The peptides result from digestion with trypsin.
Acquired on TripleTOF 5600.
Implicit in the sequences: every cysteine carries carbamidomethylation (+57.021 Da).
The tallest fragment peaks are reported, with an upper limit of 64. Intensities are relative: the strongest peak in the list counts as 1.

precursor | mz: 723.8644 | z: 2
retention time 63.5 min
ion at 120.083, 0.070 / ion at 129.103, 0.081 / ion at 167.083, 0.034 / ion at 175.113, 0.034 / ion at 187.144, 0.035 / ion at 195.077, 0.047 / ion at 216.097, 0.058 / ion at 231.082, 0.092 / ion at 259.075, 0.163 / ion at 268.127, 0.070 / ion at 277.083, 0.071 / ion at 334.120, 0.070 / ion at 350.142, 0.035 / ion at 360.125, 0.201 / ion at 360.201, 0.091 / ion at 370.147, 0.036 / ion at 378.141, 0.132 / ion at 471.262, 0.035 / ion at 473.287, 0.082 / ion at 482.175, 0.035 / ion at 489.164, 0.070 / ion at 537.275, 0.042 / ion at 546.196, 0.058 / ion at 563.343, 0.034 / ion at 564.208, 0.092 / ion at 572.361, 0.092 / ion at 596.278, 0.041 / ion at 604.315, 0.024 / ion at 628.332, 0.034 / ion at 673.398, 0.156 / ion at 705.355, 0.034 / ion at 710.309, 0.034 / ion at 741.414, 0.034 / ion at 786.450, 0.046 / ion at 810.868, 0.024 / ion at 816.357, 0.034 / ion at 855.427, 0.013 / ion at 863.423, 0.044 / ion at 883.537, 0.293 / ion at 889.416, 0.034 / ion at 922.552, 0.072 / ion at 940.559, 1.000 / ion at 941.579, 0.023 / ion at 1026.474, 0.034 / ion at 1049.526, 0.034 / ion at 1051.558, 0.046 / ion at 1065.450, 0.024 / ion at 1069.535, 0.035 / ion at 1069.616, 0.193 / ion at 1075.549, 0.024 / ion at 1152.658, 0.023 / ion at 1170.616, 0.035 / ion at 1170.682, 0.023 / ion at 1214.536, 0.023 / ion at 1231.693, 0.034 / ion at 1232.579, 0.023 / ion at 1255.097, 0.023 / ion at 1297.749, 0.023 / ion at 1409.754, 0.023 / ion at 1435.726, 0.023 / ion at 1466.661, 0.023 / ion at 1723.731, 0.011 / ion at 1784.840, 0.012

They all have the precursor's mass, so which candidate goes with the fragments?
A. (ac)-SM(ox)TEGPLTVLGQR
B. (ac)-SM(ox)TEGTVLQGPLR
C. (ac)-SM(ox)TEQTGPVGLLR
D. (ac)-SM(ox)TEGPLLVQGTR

Answer: A
Number of matched b and y ions: 8 for A, 4 for B, 3 for C and 5 for D.

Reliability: confident
Ion assignments: y9 (940.559); y8 (883.537); b3-H2O (360.125); y10 (1069.616); b2-H2O (259.075); y6 (673.398); y5 (572.361); y3 (360.201); y4 (473.287); y9-H2O (922.552); b2 (277.083); b4-H2O (489.164); b5-H2O (546.196); a3 (350.142); b10-H2O (1069.535); y11-H2O (1152.658)